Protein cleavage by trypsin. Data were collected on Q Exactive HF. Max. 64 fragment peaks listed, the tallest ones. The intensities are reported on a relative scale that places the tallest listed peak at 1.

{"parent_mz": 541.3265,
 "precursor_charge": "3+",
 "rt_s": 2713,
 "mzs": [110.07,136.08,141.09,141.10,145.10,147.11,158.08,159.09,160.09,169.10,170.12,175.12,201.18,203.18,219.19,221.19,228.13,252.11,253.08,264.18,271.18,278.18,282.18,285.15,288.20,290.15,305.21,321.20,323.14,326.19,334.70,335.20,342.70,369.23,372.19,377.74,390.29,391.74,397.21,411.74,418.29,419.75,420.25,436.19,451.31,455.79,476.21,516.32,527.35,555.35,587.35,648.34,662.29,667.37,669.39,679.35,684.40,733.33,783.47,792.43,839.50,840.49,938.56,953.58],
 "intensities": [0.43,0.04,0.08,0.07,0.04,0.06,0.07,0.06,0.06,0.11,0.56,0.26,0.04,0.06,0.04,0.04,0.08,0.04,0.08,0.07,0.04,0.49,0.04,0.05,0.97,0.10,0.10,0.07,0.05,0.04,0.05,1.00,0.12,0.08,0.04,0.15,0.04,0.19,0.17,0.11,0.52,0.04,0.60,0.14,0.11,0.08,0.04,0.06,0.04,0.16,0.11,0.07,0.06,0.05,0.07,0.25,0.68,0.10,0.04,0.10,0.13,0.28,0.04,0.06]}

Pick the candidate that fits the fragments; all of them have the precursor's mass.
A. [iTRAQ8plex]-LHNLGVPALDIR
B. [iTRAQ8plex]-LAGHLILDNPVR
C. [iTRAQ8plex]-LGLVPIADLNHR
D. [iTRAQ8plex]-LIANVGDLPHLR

Option: A; peptide: [iTRAQ8plex]-LHNLGVPALDIR. Looking at matched b and y ions, we get 18 for A, 2 for B, 2 for C and 3 for D.

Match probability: 99%
Annotated peaks: {"175.12": "y1", "288.20": "y2", "516.32": "y4", "587.35": "y5", "684.40": "y6", "342.70": "y6^2+", "783.47": "y7", "840.49": "y8", "953.58": "y9", "418.29": "b1", "555.35": "b2", "278.18": "b2^2+", "669.39": "b3", "335.20": "b3^2+", "391.74": "b4^2+", "839.50": "b5", "420.25": "b5^2+", "938.56": "b6", "271.18": "y2-NH3", "667.37": "y6-NH3", "326.19": "b3-H2O^2+", "411.74": "b5-NH3^2+", "169.10": "int PA", "228.13": "int NL", "252.11": "int HN", "282.18": "int PAL", "285.15": "int NLG", "397.21": "int PALD", "110.07": "imm H"}